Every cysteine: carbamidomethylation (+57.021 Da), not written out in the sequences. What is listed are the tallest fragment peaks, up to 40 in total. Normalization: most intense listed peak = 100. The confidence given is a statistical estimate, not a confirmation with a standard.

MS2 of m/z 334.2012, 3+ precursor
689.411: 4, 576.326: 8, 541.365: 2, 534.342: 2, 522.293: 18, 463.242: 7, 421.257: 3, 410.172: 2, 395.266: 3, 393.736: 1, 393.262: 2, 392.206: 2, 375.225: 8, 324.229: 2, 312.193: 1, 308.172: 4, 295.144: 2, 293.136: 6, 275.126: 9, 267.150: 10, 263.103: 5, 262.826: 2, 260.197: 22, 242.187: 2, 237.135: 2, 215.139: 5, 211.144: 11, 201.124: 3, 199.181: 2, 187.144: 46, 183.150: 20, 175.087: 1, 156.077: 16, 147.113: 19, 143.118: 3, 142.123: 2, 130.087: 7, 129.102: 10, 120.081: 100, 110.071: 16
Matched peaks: [(187.144, "a(2)+"), (156.077, "y(1)+"), (110.071, "imm(H)"), (275.126, "y(2)-H2O+"), (576.326, "y(5)+"), (463.242, "y(4)+"), (293.136, "y(2)+"), (215.139, "b(2)+"), (308.172, "internal AVH"), (689.411, "y(6)+"), (421.257, "internal IAVH"), (395.266, "internal PLIA"), (392.206, "y(3)+"), (324.229, "internal LPL"), (262.826, "y(7)+++"), (393.736, "y(7)++"), (312.193, "b(3)+")]
Peptide call: TLPLIAVHH (probable, 90%)
Mods: none
Calculated monoisotopic mass: 999.5866 Da
Bond coverage: 7 of 8
Taxon: Bombyx mori
Precursor neutral mass: 999.582 Da

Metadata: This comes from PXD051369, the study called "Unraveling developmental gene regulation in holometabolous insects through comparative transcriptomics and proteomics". Derived from Bombyx mori. Experimental condition: material: whole animal; time: pupa, day 3 post-pupation; stage: pupa. Proteins were cut into peptides with trypsin. The fragmentation method was HCD, and the measurements were made on Orbitrap Exploris 480.